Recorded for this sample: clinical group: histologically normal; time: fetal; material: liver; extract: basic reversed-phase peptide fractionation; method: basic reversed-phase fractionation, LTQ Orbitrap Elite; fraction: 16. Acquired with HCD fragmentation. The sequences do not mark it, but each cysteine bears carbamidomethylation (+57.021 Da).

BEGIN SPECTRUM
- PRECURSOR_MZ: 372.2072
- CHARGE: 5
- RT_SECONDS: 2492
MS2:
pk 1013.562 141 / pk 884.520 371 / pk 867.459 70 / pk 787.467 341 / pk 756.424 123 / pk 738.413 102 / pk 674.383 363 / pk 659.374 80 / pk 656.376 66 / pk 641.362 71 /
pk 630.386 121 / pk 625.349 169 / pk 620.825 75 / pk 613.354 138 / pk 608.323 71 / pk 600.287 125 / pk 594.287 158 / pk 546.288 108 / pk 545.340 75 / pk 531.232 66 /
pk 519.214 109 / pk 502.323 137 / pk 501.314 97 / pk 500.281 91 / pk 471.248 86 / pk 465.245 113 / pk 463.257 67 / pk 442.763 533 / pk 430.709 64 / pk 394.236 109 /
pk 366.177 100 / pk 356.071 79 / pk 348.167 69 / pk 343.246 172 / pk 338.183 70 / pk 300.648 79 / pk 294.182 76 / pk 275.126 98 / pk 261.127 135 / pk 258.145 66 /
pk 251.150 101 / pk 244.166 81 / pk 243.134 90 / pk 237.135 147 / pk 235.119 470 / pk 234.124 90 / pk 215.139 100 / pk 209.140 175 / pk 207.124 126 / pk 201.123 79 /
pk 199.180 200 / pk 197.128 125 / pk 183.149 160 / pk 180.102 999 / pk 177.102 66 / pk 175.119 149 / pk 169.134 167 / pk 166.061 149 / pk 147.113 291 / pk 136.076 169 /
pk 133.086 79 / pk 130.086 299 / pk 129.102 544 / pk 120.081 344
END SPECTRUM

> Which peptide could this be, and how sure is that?
1. ILM(+15.99)PHHVEPLERLEK (confidence 99%)

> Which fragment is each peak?
y1-H2O at 129.10, y1-NH3 at 130.09, y1 at 147.11, a2 at 199.18, y2-H2O at 258.15, int(HVE-H2O) at 348.17, int(HVE) at 366.18, y6++ at 394.24, y7++ at 442.76, int(PHHV) at 471.25, int(M(+15.99)PHH) at 519.21, y4 at 545.34, int(PHHVE) at 600.29, b5 at 608.32, y10++ at 625.35, y5-H2O at 656.38, y5 at 674.38, int(PLERLE) at 738.41, y6 at 787.47, y7 at 884.52, y8 at 1013.56

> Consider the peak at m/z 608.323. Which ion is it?
Ion: b5. m/z: 608.323. Corresponds to the first 5 residues (ILMPH), charge 1+.

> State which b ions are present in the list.
b5.

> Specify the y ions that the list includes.
y1, y4, y5, y6, y7, y8 and y10.

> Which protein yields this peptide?
Serpin H1 (SERPINH1, P50454), residues 269 to 283.